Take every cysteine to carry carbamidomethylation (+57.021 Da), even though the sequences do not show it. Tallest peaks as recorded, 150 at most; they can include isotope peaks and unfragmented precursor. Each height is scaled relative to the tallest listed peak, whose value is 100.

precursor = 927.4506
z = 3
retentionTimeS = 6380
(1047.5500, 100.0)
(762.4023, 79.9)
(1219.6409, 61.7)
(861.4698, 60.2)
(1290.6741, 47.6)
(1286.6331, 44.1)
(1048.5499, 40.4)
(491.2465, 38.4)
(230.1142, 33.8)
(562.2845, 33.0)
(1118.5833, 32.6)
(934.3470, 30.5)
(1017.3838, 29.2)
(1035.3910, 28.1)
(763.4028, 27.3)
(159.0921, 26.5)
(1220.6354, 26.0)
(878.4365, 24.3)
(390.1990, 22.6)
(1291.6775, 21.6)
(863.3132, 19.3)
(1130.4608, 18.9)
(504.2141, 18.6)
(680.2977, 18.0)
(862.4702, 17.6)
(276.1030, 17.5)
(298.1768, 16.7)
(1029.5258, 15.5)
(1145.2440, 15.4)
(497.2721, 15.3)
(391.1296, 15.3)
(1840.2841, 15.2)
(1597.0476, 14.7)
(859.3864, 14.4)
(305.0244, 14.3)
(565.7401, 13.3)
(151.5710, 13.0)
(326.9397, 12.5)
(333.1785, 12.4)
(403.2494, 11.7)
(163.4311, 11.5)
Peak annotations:
ion	m/z
y10	1047.5500
y8	762.4023
y12	1219.6409
y9	861.4698
y13	1290.6741
y10+i	1048.5499
y5	491.2465
internal TQ	230.1142
y6	562.2845
y11	1118.5833
b8	934.3470
b9-H2O	1017.3838
b9	1035.3910
y8+i	763.4028
W immonium	159.0921
y12+i	1220.6354
y25³⁺	878.4365
y4	390.1990
y13+i	1291.6775
b7	863.3132
b10-H2O	1130.4608
b4	504.2141
y9+i	862.4702
b2	276.1030
b3	391.1296
y3	333.1785
Suggested sequence: M[+15.9949]QDLDEDATLTQLATAWVSLATGGEK
Confidence: very high
Competing matches: none in contention
Modifications: oxidation on M1 | Chemical formula: C118H190N30O45S | Bond coverage: 17 of 25 | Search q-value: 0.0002 | From protein: Coatomer subunit epsilon (COPE, O14579) | Organism: Homo sapiens | Observed mass: 2779.330 Da | Residues whose order the peaks leave open: D5-D7, L10-L13, S19-L20, G24-K26

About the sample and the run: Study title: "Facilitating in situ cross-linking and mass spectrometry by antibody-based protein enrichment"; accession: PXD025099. Sampled organism(s): Homo sapiens. The sample: treatment: no cross-linker; extract: anti-CCT antibody immunoprecipitation. Protein cleavage by trypsin. For these measurements the instrument was Q Exactive HF and fragmentation was done by HCD.